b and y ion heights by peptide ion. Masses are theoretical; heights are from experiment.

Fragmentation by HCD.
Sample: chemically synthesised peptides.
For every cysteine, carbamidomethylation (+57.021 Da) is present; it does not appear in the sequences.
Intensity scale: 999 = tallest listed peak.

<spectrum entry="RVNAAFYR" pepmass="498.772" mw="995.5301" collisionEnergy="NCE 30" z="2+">
<moz>175.12 256.18 338.18 370.22 441.26 485.25 512.29 556.29 627.32 659.36 741.37 822.43 840.44</moz>
<h>947 29 47 39 107 51 507 107 165 999 426 588 632</h>
<ion>"y1" "b2" "y2" "b3" "b4" "y3" "b5" "y4" "y5" "b6" "y6" "b7" "y7"</ion>
</spectrum>

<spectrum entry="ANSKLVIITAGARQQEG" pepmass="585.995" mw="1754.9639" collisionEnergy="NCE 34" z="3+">
<moz>186.09 205.08 273.12 363.73 401.21 420.27 470.79 514.30 613.37 617.30 648.39 688.34 726.45 745.36 816.40 839.53 917.44 940.58 1030.53</moz>
<h>93 63 34 33 48 23 74 214 481 103 27 194 824 999 600 153 579 37 73</h>
<ion>"b2" "y2" "b3" "b7^2" "b4" "b8^2" "b9^2" "b5" "b6" "y5" "b13^2" "y6" "b7" "y7" "y8" "b8" "y9" "b9" "y10"</ion>
</spectrum>

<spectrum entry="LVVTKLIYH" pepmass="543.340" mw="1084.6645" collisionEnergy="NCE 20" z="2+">
<moz>156.08 213.16 312.23 319.14 387.73 413.28 432.22 437.26 486.80 541.37 545.31 654.45 673.40 767.54 774.45 873.52 930.60 972.59</moz>
<h>397 614 133 202 21 76 75 999 217 55 137 67 114 140 344 706 259 18</h>
<ion>"y1" "b2" "b3" "y2" "y6^2" "b4" "y3" "y7^2" "y8^2" "b5" "y4" "b6" "y5" "b7" "y6" "y7" "b8" "y8"</ion>
</spectrum>

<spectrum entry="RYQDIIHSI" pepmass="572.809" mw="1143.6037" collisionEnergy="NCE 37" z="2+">
<moz>110.07 132.10 219.13 320.17 356.19 463.75 507.26 563.26 676.34 789.43 926.48</moz>
<h>999 100 83 30 124 53 61 701 557 757 39</h>
<ion>"H immonium" "y1" "y2" "b2" "y3" "b7^2" "b8^2" "b4" "b5" "b6" "b7"</ion>
</spectrum>

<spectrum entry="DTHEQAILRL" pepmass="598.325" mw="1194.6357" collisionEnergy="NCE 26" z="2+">
<moz>132.10 217.08 288.20 354.14 401.29 483.18 490.29 514.37 532.78 540.81 585.41 611.24 682.28 713.47 795.36 842.51 908.45 979.57</moz>
<h>11 17 89 213 100 207 999 94 332 478 194 106 91 343 81 467 38 54</h>
<ion>"y1" "b2" "y2" "b3" "y3" "b4" "y8^2" "y4" "b9^2" "y9^2" "y5" "b5" "b6" "y6" "b7" "y7" "b8" "y8"</ion>
</spectrum>

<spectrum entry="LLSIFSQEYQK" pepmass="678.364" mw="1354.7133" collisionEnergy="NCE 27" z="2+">
<moz>147.11 227.18 275.17 314.21 427.29 438.23 465.22 521.76 565.28 567.28 574.36 621.82 695.34 782.37 789.45 929.44 1042.52 1129.55 1209.61 1242.64</moz>
<h>98 588 58 334 38 100 78 17 44 104 14 42 105 457 11 888 207 999 15 60</h>
<ion>"y1" "b2" "y2" "b3" "b4" "y3" "y7^2" "y8^2" "y9^2" "y4" "b5" "y10^2" "y5" "y6" "b7" "y7" "y8" "y9" "b10" "y10"</ion>
</spectrum>

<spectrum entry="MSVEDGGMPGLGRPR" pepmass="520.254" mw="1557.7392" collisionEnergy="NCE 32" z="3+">
<moz>175.12 219.08 272.17 318.15 328.20 376.73 428.27 442.25 447.19 470.76 485.29 499.27 556.79 621.31 655.40 670.84 714.36 752.45 940.51 997.54 1112.56</moz>
<h>17 189 57 33 5 260 7 32 13 63 25 922 692 999 17 550 779 120 7 7 9</h>
<ion>"y1" "b2" "y2" "b3" "y6^2" "y7^2" "y3" "y8^2" "b4" "y9^2" "y4" "y10^2" "y11^2" "y12^2" "y6" "y13^2" "y14^2" "y7" "y9" "y10" "y11"</ion>
</spectrum>

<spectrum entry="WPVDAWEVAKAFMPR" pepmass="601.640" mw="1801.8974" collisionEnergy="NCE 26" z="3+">
<moz>272.17 284.14 383.21 403.21 410.73 460.26 524.78 550.28 569.27 617.82 621.32 653.34 710.86 749.41 760.39 808.92 820.45 884.39 1054.50</moz>
<h>29 60 34 34 61 70 107 98 23 146 164 81 471 75 354 999 81 29 23</h>
<ion>"y2" "b2" "b3" "y3" "y7^2" "y8^2" "y9^2" "y4" "b5" "y10^2" "y5" "y11^2" "y12^2" "y6" "y13^2" "y14^2" "y7" "b7" "b9"</ion>
</spectrum>

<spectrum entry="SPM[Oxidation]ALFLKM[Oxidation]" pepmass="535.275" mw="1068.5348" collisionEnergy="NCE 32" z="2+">
<moz>166.05 185.09 294.15 332.13 334.20 403.16 407.23 443.23 491.76 516.25 554.30 663.32 667.38 738.42 776.40 885.46</moz>
<h>867 239 713 113 19 423 355 108 999 316 547 248 410 561 146 370</h>
<ion>"y1" "b2" "y2" "b3" "y5^2" "b4" "y3" "y7^2" "y8^2" "b5" "y4" "b6" "y5" "y6" "b7" "y7"</ion>
</spectrum>

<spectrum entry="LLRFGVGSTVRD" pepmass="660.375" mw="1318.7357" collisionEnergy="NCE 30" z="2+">
<moz>134.04 227.18 290.15 383.28 547.29 593.86 634.32 686.43 733.38 790.41 931.54 937.47 1030.60</moz>
<h>80 114 75 232 107 999 111 86 68 206 85 403 137</h>
<ion>"y1" "b2" "y2" "b3" "y10^2" "b11^2" "y6" "b6" "y7" "y8" "b9" "y9" "b10"</ion>
</spectrum>

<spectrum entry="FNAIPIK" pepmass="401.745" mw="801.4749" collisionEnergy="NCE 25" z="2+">
<moz>147.11 260.20 262.12 328.21 333.16 357.25 446.24 470.33 541.37 543.29 655.41</moz>
<h>161 40 312 12 201 999 25 146 526 18 470</h>
<ion>"y1" "y2" "b2" "y6^2" "b3" "y3" "b4" "y4" "y5" "b5" "y6"</ion>
</spectrum>

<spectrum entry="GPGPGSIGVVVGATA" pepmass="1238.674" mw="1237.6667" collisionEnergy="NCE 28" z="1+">
<moz>309.16 366.18 566.29 623.31 722.38 821.45 920.52 977.54 1027.58 1048.58 1084.60 1149.63</moz>
<h>158 130 286 140 632 938 999 208 261 469 243 230</h>
<ion>"b4" "b5" "b7" "b8" "b9" "b10" "b11" "b12" "y12" "b13" "y13" "b14"</ion>
</spectrum>

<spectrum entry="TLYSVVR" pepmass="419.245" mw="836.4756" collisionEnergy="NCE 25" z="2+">
<moz>175.12 215.14 274.19 312.18 368.72 373.26 378.20 460.29 623.35 736.44</moz>
<h>28 197 14 29 3 33 6 207 999 35</h>
<ion>"y1" "b2" "y2" "y5^2" "y6^2" "y3" "b3" "y4" "y5" "y6"</ion>
</spectrum>

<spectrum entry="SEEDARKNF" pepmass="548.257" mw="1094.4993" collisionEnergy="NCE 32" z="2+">
<moz>166.09 217.08 280.13 318.18 346.12 375.70 408.22 408.70 440.22 461.15 465.72 504.74 564.33 635.36 688.29 750.39 816.38 879.43 930.43 1008.47</moz>
<h>66 763 69 54 76 56 44 40 328 43 320 173 71 420 55 484 245 999 31 38</h>
<ion>"y1" "b2" "y2" "y5^2" "b3" "y6^2" "y3" "b7^2" "y7^2" "b4" "b8^2" "y8^2" "y4" "y5" "b6" "y6" "b7" "y7" "b8" "y8"</ion>
</spectrum>